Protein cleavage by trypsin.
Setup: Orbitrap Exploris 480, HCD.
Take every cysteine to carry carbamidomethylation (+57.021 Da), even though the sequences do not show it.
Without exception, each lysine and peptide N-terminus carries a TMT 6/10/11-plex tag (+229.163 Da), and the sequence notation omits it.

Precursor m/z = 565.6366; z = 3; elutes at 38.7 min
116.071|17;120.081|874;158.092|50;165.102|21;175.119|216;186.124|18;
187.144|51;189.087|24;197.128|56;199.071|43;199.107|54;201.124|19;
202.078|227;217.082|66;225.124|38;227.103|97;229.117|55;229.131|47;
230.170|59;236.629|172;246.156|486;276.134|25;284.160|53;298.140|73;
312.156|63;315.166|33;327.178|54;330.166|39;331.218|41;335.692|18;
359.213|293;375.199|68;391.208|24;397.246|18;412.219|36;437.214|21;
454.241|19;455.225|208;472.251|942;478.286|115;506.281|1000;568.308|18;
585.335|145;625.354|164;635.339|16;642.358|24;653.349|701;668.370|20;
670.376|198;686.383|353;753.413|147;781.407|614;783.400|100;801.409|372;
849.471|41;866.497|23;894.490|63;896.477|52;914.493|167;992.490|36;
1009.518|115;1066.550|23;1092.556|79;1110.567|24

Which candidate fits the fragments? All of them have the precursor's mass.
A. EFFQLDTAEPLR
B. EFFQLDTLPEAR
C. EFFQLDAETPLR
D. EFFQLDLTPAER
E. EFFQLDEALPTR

B
Per candidate, the matched b and y ions number 12 for A, 16 for B, 10 for C, 13 for D and 10 for E.

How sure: almost certain, 99%
Labelled peaks: [(506.28, "b2"), (472.25, "y4"), (120.08, "Imm-F"), (653.35, "b3"), (781.41, "b4"), (246.16, "y2"), (801.41, "y7"), (686.38, "y6"), (359.21, "b1"), (175.12, "y1"), (455.23, "y4-NH3"), (236.63, "y4++"), (914.49, "y8"), (625.35, "a3"), (753.41, "a4"), (585.34, "y5"), (1009.52, "b6"), (478.29, "a2"), (783.40, "y7-H2O"), (227.10, "PE internal"), (1092.56, "b7-H2O"), (298.14, "PEA internal"), (375.20, "y3"), (217.08, "DT internal"), (894.49, "b5"), (312.16, "LDT-H2O internal"), (230.17, "tag ion"), (229.12, "LD internal"), (199.11, "PE-CO internal"), (896.48, "y8-H2O"), (158.09, "y1-NH3"), (229.13, "y2-NH3"), (199.07, "DT-H2O internal"), (331.22, "a1"), (330.17, "LDT internal"), (992.49, "b6-NH3"), (276.13, "FQ internal"), (1110.57, "b7"), (189.09, "DT-CO internal"), (866.50, "a5"), (668.37, "y6-H2O"), (454.24, "y4-H2O"), (201.12, "LD-CO internal"), (568.31, "y5-NH3"), (635.34, "b3-H2O")]